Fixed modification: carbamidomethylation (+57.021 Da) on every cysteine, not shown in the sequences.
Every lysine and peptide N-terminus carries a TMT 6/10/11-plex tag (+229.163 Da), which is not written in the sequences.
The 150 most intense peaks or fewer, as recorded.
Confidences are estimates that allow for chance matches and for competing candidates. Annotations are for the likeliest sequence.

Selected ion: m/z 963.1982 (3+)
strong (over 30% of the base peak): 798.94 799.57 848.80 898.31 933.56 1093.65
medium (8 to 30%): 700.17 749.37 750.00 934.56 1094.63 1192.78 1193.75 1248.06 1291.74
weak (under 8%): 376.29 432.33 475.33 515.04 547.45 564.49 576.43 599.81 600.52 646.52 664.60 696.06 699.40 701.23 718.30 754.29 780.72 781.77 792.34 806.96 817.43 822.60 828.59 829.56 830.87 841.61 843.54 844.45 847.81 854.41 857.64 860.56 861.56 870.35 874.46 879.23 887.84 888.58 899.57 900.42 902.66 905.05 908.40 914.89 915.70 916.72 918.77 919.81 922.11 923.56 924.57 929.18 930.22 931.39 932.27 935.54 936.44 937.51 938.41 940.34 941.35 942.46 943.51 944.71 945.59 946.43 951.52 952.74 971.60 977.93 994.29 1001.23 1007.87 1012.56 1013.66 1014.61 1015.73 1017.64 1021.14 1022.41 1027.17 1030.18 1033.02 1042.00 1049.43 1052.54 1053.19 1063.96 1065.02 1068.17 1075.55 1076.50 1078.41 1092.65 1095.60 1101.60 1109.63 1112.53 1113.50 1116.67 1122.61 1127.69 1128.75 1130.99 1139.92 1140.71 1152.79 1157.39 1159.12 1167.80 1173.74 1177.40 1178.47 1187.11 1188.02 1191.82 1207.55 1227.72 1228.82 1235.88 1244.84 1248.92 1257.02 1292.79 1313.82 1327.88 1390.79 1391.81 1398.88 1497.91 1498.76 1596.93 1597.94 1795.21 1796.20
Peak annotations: 376.29 (y(1) +K) | 475.33 (y(2) +V) | 576.43 (y(3) +T) | 933.56 (y(6) +PME) | 1093.65 (y(7) +C) | 1192.78 (y(8) +V) | 1291.74 (y(9) +V) | 1390.79 (y(10) +V) | 843.54 (b(6)) | 971.60 (b(8) +GA) | 1127.69 (b(10) +GV) | 1398.88 (b(13) +AEA) | 700.17 (b(13) 2+) | 1497.91 (b(14) +V) | 749.37 (b(14) 2+) | 1596.93 (b(15) +V) | 798.94 (b(15) 2+) | 848.80 (b(16) 2+ +V) | 898.31 (b(17) 2+ +V) | 1075.55 (y(7)-H2O) | 1109.63 (b(10)-H2O) | 1248.06 (b(23)-H2O 2+ or b(23)-NH3 2+) | 844.45 (b(6) M+1) | 934.56 (y(6) M+1) | 1094.63 (y(7) M+1) | 1128.75 (b(10) M+1) | 1193.75 (y(8) M+1) | 1292.79 (y(9) M+1) | 1391.81 (y(10) M+1) | 1498.76 (b(14) M+1) | 1597.94 (b(15) M+1)
ID: GLLCGLGAGVAEAVVVVCPMETVK
Chance of being right: 0.99
Modified residues: only the fixed ones
Mass error: -2.0 ppm
Share of listed intensity explained: 58%
Measured neutral mass: 2886.573 Da
Stretches of unproven order: G1-L6, G7-A8, G9-V10, A11-A13, P19-E21

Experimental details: Taxonomy: Rattus norvegicus. Conditions of this sample: strain: Han Wistar (RjHan:WI); time: 12 weeks on diet; diet: CDAA and CSAA animals mixed in one TMT plex. Protein cleavage by trypsin. Instrument = Orbitrap Fusion Lumos; fragmentation = CID. Fragment tolerance: 0.5 m/z.